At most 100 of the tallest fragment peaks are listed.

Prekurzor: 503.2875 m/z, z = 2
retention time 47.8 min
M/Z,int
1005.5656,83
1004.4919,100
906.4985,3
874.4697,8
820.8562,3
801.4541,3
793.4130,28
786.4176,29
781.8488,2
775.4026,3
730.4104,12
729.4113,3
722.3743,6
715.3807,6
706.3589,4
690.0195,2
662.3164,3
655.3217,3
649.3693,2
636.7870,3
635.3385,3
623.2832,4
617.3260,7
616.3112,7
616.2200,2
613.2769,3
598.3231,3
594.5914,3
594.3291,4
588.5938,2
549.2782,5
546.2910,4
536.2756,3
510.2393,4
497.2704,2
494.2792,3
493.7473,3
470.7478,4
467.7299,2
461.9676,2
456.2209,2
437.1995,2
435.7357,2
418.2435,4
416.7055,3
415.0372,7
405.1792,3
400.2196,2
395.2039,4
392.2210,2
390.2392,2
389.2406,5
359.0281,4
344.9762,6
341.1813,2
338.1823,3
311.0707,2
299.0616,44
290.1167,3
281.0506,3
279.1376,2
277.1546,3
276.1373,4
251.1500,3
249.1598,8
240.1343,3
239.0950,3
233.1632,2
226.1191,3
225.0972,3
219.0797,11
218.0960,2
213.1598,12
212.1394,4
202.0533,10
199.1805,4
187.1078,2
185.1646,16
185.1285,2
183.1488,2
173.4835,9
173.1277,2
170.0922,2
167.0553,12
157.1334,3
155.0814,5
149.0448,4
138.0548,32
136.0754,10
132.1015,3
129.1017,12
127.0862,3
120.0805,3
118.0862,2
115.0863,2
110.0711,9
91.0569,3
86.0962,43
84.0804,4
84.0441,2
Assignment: VLASVM[Oxidation]KEL
Match probability: 99%
Other possibilities: -
Formula: C44H80N10O14S
Error: +2.8 ppm
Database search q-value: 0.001
Precursor neutral mass: 1004.560 Da
Order taken from the database: K7-E8
Peaks accounted for: {"y1": 132.10, "y3": 389.24, "y4": 536.28, "y5": 635.34, "y6": 722.37, "y7": 793.41, "y8": 906.50, "b2": 213.16, "b6": 617.33, "b8": 874.47, "y7-64": 729.41, "y7-18": 775.40, "a2": 185.16, "p-18(2+)": 494.28, "p": 1005.57, "imm E-18": 84.04, "imm K-17": 84.08, "imm L/I": 86.10}

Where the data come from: Taxonomy: Homo sapiens. The sample: run type: fraction series; strain: SK-N-MC expressing HLA-A*02:01; material: cells; health: Ewing sarcoma; treatment: untreated; extract: HLA class I peptides (bb7.2 immunoprecipitation); fraction: 5. The peptides were analyzed without enzymatic digestion. The data come from Orbitrap Fusion.